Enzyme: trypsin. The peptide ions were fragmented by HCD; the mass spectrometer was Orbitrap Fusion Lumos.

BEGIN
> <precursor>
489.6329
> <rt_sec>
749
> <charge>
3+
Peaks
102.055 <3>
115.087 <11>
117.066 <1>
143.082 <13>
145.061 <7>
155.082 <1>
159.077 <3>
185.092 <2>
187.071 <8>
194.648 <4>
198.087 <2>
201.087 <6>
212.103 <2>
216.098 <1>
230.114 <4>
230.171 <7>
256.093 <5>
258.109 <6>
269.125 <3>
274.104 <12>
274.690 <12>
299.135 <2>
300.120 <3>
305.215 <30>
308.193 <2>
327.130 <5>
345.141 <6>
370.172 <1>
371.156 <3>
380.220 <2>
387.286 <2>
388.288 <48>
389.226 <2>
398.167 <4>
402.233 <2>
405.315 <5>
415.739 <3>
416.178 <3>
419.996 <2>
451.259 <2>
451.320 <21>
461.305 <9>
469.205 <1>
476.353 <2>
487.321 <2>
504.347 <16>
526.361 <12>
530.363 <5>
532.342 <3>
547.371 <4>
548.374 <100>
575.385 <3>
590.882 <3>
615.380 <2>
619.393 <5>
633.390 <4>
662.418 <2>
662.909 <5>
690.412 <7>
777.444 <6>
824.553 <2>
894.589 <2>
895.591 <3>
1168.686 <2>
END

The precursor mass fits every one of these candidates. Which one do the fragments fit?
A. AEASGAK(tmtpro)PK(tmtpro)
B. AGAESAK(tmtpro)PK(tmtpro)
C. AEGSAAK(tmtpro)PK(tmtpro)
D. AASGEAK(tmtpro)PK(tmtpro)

Best fit: D

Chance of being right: 0.99
Fragment matches:
  102.06 immonium E
  115.09 a2
  117.07 internal SG-28
  143.08 b2
  145.06 internal SG
  159.08 internal AS
  187.07 internal GE
  198.09 internal ASG-18
  201.09 internal EA
  212.10 b3-18
  216.10 internal ASG
  230.11 b3
  256.09 internal SGE-18
  258.11 internal GEA
  269.13 b4-18
  274.10 internal SGE
  274.69 y2(2+)
  305.22 intact tag
  345.14 internal ASGE
  398.17 b5-18
  416.18 b5
  451.26 b7-18(2+)
  451.32 y1
  469.21 b6-18
  476.35 internal AK(tmtpro)-28
  504.35 internal AK(tmtpro)
  526.36 y4(2+)
  530.36 y2-18
  548.37 y2
  590.88 y5(2+)
  615.38 internal EAK(tmtpro)-18
  619.39 y6(2+)
  633.39 internal EAK(tmtpro)
  662.91 y7(2+)
  690.41 internal GEAK(tmtpro)